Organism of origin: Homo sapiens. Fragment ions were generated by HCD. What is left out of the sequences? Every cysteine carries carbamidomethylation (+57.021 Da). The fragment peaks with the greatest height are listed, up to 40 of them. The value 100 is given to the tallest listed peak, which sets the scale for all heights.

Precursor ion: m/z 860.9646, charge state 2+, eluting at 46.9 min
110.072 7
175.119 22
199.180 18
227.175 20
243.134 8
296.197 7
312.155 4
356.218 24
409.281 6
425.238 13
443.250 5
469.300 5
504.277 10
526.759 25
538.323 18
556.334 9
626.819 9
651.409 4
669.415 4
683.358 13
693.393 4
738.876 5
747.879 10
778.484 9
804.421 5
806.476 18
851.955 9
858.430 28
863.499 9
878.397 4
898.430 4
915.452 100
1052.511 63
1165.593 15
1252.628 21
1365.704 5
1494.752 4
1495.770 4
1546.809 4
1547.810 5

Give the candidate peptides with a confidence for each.
LLELSLHGPQETLDR
Est. probability: 99%

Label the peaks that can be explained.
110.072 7 imm H
175.119 22 y(1)
199.180 18 a(2)
227.175 20 b(2)
243.134 8 internal LE
296.197 7 unassigned
312.155 4 unassigned
356.218 24 b(3)
409.281 6 unassigned
425.238 13 unassigned
443.250 5 internal LELS
469.300 5 b(4)
504.277 10 y(4)
526.759 25 y(9)^2+
538.323 18 b(5)-H2O
556.334 9 b(5)
626.819 9 y(11)^2+
651.409 4 b(6)-H2O
669.415 4 b(6)
683.358 13 y(12)^2+
693.393 4 unassigned
738.876 5 y(13)-H2O^2+
747.879 10 y(13)^2+
778.484 9 a(7)
804.421 5 y(14)^2+
806.476 18 b(7)
851.955 9 precursor-H2O^2+
858.430 28 y(7)
863.499 9 b(8)
878.397 4 unassigned
898.430 4 y(8)-NH3
915.452 100 y(8)
1052.511 63 y(9)
1165.593 15 y(10)
1252.628 21 y(11)
1365.704 5 y(12)
1494.752 4 y(13)
1495.770 4 unassigned
1546.809 4 b(14)
1547.810 5 b(14) isotope

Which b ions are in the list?
b2, b3, b4, b5, b6, b7, b8 and b14.

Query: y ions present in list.
y1, y4, y7, y8, y9, y10, y11, y12, y13 and y14.